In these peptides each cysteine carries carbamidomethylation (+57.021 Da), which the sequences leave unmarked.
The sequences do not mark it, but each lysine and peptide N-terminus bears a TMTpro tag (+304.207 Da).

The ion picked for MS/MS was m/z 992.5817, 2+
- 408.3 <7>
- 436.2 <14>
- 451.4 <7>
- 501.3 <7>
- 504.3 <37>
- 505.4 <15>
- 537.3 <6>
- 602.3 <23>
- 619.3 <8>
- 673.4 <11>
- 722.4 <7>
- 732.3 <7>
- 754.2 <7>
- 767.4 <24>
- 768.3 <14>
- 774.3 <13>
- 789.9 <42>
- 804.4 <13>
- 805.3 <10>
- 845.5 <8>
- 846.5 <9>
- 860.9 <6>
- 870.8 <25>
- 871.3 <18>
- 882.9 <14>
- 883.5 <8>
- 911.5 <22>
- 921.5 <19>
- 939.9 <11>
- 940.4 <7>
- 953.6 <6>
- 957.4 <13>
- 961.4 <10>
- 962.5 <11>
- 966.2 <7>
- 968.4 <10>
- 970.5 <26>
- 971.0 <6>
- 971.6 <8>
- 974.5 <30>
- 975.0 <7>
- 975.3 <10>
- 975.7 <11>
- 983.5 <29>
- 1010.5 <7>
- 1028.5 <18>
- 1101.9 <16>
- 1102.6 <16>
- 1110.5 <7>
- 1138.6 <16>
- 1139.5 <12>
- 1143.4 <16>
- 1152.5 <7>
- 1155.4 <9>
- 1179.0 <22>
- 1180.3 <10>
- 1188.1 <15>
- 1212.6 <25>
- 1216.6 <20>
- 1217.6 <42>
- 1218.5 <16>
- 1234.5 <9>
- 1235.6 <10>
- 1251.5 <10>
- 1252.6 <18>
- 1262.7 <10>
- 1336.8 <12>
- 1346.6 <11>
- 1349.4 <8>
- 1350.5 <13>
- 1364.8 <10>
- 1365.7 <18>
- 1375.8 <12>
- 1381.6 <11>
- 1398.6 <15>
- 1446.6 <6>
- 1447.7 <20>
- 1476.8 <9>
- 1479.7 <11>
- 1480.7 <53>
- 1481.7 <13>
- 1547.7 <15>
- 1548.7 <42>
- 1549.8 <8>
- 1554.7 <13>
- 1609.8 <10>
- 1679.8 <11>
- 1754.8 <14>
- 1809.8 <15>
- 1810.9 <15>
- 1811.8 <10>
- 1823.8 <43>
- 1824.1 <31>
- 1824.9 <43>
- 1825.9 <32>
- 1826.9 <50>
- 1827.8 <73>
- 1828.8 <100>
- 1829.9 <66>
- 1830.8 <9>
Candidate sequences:
- TLESLREELTGK, probability 90%
Modified residues: only the fixed ones | Molecular formula: C74[13C]14H152N18[15N]4O28 | Precursor error: -0.5 ppm | Explained intensity: 9% | Protein: NADPH-dependent F420 reductase (KY5_2261c, A0A291Q6D1) | Protein positions: 106-117 | Taxon: Streptomyces formicae | Residues whose order the peaks leave open: L2-E3, S4-E8
Ion assignments:
y11^2+	789.9
p-18^2+	983.5
y10-18	1447.7
b9	1375.8
y9	1336.8
y6-18	962.5
b8	1262.7
b10	1476.8
y4	722.4
b2-18	501.3
y1	451.4

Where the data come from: The sample under study is from Streptomyces formicae. Recorded for this sample: material: whole-cell biomass; medium: SFM agar; time: 5 days growth. The proteins had been digested by trypsin. Precursors were fragmented using CID; instrument: Orbitrap Eclipse. Fragment masses are of low resolution, good to about 0.5 m/z.